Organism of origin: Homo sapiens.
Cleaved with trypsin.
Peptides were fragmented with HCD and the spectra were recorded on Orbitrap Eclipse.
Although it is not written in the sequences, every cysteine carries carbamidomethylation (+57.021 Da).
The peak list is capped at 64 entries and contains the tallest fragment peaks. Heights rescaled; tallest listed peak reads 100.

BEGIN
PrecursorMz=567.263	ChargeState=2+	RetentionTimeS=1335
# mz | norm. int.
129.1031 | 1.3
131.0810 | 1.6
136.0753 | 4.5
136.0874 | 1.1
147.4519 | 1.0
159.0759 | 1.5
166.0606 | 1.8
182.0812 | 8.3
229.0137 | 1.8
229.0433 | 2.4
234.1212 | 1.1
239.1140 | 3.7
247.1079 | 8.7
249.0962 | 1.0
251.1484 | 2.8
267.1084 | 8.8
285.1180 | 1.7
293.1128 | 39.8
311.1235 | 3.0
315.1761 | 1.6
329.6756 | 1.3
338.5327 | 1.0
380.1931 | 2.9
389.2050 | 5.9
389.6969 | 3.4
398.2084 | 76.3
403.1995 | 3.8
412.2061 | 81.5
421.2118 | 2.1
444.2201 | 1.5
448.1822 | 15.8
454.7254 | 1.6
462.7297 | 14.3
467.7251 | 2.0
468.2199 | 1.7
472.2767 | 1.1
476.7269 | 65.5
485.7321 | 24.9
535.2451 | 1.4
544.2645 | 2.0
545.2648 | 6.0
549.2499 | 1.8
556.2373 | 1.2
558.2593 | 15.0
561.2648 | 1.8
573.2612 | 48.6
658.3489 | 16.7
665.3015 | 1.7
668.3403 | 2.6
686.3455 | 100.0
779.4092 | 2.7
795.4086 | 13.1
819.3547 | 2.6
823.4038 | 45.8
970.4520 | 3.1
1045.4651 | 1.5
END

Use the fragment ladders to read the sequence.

Taking the precursor at m/z 567.263 with its charge of 2+, we get a neutral mass of 1132.511 Da.

y series | from C-terminus | start H2O + H+ (19.018):
y1 182.0812: +163.0634 = Y
y2 311.1235: +129.0423 = E
y3 448.1822: +137.0587 = H
y4 561.2648: +113.0826 = L/I
y6 819.3547: +258.0899 = a mass that would fit E + E
Subtracting the last y ion from MH+: 314.16 = possibly K + W (order not shown)

b-ion series, N-terminus onward, starting at 1.007 (a proton):
b2 159.0759: +158.0686 = possibly A + S, or G + T (order not shown)
b3 315.1761: +156.1002 = R
b4 444.2201: +129.0440 = E
b5 573.2612: +129.0411 = E
b6 686.3455: +113.0843 = L/I
b7 823.4038: +137.0583 = H
The whole peptide (MH+ - H2O) lies 292.10 above the last b ion, matching possibly E + Y (order not shown)

These steps get as far as (158.0686 Da)REELHEY, leaving the gaps open. Any L could be I.

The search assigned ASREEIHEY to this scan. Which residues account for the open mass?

158.0686 = AS (calculated 158.069)
Total: 1132.515 Da calculated, 1132.511 Da from the precursor.

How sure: high, 99%
Fragment annotation:
ion	m/z
b6+	686.35
b7++	412.21
b8++	476.73
b5+	573.26
b7+	823.40
y2-H2O+	293.11
a6+	658.35
y3+	448.18
parent-H2O++	558.26
a7+	795.41
internal HE	267.11
y1+	182.08
a5+	545.26
immonium Y	136.08
b7-H2O++	403.20
internal HE-CO	239.11
y2+	311.12
internal EIH	380.19
internal IH	251.15
y6+	819.35
b6-H2O+	668.34
b8-H2O++	467.73
y4+	561.26
b3+	315.18
a2+	131.08
b4+	444.22
y8-NH3+	1045.47
b2+	159.08
b5-NH3+	556.24
internal HE-H2O	249.10